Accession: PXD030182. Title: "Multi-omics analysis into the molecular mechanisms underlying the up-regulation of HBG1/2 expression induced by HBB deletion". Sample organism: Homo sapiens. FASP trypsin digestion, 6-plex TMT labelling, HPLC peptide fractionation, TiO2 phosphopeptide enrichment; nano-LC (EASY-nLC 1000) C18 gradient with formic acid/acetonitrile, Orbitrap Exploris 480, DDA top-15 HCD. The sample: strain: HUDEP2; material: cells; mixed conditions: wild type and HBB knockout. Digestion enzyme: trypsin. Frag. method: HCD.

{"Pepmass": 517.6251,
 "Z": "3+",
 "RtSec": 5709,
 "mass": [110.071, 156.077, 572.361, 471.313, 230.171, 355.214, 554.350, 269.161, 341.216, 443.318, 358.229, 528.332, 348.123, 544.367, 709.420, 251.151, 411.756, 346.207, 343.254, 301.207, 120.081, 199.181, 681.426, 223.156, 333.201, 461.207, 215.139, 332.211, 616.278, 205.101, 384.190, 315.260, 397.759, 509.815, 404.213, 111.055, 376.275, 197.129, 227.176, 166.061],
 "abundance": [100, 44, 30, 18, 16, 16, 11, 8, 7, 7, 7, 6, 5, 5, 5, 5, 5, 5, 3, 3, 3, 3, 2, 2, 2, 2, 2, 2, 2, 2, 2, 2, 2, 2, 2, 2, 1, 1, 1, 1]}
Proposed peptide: [+229.1629]-AGLTHIITMDLH
P(correct): 85%
Lower-ranked matches: [+229.1629]-AGLTHLITMDLH [10%]
I/L variants: identical fragment masses.
Elemental formula: C66[13C]4H116N17[15N]O19S; Mass error: +2.9 ppm; Peptide ends: one end was not made by the enzyme
What each peak is, assuming the first: 110.071 [imm H]; 156.077 [y1]; 197.129 [internal LT-H2O]; 199.181 [internal II-CO]; 215.139 [internal LT]; 227.176 [internal II]; 230.171 [tag ion]; 251.151 [y2-H2O]; 269.161 [y2]; 301.207 [b1]; 346.207 [b5-H2O^2]; 348.123 [internal TMD]; 355.214 [b5^2]; 358.229 [b2]; 384.190 [y3]; 411.756 [b6^2]; 443.318 [a3]; 461.207 [internal ITMD]; 471.313 [b3]; 509.815 [b8-H2O^2]; 544.367 [a4]; 554.350 [b4-H2O]; 572.361 [b4]; 616.278 [y5]; 681.426 [a5]; 709.420 [b5]